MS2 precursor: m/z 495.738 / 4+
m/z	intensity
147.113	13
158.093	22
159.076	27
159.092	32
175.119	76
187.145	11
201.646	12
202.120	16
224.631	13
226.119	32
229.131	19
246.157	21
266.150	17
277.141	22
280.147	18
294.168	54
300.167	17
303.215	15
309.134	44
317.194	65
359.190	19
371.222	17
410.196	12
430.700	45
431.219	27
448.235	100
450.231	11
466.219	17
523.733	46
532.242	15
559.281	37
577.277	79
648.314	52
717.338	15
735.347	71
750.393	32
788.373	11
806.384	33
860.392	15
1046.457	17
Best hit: HRHQWDADKASAEMAAR
Confidence in the match: very high, 99%
Mods: none
Formula: C82H126N30O26S
Calculated mass: 1978.9180 Da
Matched intensity: 75%
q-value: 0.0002
Protein match: Putative Outer membrane protein, OmpA/MotB family (NITMOv2_0198, A0A0K2G6R5)
Species: Nitrospira moscoviensis
Peak labels: 158.093 (y1-NH3), 159.076 (int. AS), 159.092 (immonium W), 175.119 (y1), 229.131 (y2-NH3), 246.157 (y2), 277.141 (b2-NH3), 280.147 (b4^2), 294.168 (b2), 300.167 (y3-NH3), 317.194 (y3), 430.700 (b6^2), 448.235 (y4), 466.219 (b7^2), 523.733 (b8^2), 559.281 (b4), 577.277 (y5), 648.314 (y6), 717.338 (y7-H2O), 735.347 (y7), 788.373 (y8-H2O), 806.384 (y8), 860.392 (b6), 1046.457 (b8)

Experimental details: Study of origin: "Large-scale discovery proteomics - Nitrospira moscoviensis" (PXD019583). The sample originates from Nitrospira moscoviensis. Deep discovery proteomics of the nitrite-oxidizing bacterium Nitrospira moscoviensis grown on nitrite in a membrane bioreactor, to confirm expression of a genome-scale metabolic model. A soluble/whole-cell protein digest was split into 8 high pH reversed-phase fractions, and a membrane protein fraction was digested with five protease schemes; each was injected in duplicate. Recorded for this sample: strain: M-1; genome: NZ_CP011801.1; material: cells; medium: NOB mineral salts medium with nitrite; setting: membrane bioreactor, steady state; extract: membrane protein fraction (DDM solubilised). The digestion used trypsin. The instrument in this experiment was Q Exactive.